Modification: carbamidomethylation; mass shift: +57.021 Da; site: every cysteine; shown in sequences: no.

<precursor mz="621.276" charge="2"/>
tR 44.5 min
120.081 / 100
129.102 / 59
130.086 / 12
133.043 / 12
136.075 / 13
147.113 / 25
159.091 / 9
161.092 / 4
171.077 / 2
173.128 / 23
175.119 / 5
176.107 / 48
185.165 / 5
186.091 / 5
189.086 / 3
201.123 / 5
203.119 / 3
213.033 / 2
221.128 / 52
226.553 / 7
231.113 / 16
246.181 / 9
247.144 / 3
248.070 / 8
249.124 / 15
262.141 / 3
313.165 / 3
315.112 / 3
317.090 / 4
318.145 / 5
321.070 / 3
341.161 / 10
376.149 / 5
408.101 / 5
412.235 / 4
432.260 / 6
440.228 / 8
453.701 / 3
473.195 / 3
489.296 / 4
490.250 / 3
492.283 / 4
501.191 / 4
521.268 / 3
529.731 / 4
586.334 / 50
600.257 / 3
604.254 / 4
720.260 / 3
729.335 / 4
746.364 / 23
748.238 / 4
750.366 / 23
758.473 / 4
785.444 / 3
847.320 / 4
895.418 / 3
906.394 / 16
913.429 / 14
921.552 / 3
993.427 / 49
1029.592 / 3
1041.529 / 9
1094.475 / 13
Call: FTSCCPGWVK
How sure: 99%
Modified residues: only the fixed ones
Formula: C55H80N14O15S2
Calculated monoisotopic mass: 1240.5369 Da
Matched intensity: 69%
Organism: Fervidobacterium pennivorans
Order not shown by the fragments: P6-G7
Fragment matches:
120.081 / 100 (F immonium)
129.102 / 59 (y1-18)
130.086 / 12 (y1-17)
133.043 / 12 (C(cam) immonium)
136.075 / 13 (?)
147.113 / 25 (y1)
159.091 / 9 (W immonium)
161.092 / 4 (internal TS-28)
171.077 / 2 (internal TS-18)
173.128 / 23 (?)
175.119 / 5 (?)
176.107 / 48 (?)
185.165 / 5 (?)
186.091 / 5 (?)
189.086 / 3 (internal TS)
201.123 / 5 (?)
203.119 / 3 (?)
213.033 / 2 (?)
221.128 / 52 (a2)
226.553 / 7 (?)
231.113 / 16 (b2-18)
246.181 / 9 (y2)
247.144 / 3 (?)
248.070 / 8 (internal SC)
249.124 / 15 (b2)
262.141 / 3 (?)
313.165 / 3 (?)
315.112 / 3 (internal CPG)
317.090 / 4 (?)
318.145 / 5 (b3-18)
321.070 / 3 (internal CC)
341.161 / 10 (internal PGW)
376.149 / 5 (?)
408.101 / 5 (internal SCC)
412.235 / 4 (?)
432.260 / 6 (y3)
440.228 / 8 (internal PGWV)
453.701 / 3 (y7^2)
473.195 / 3 (?)
489.296 / 4 (?)
490.250 / 3 (?)
492.283 / 4 (?)
501.191 / 4 (internal CPGW)
521.268 / 3 (?)
529.731 / 4 (?)
586.334 / 50 (y5)
600.257 / 3 (?)
604.254 / 4 (?)
720.260 / 3 (?)
729.335 / 4 (y6-17)
746.364 / 23 (y6)
748.238 / 4 (?)
750.366 / 23 (?)
758.473 / 4 (?)
785.444 / 3 (?)
847.320 / 4 (?)
895.418 / 3 (?)
906.394 / 16 (y7)
913.429 / 14 (?)
921.552 / 3 (?)
993.427 / 49 (y8)
1029.592 / 3 (?)
1041.529 / 9 (?)
1094.475 / 13 (y9)

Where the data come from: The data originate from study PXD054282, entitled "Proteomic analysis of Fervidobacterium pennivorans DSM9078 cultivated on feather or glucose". The specimen is from Fervidobacterium pennivorans DSM 9078. The sample: strain: DSM 9078; genome: CP003260. The peptides come from proteins digested with trypsin. Data acquired on Orbitrap Exploris 480.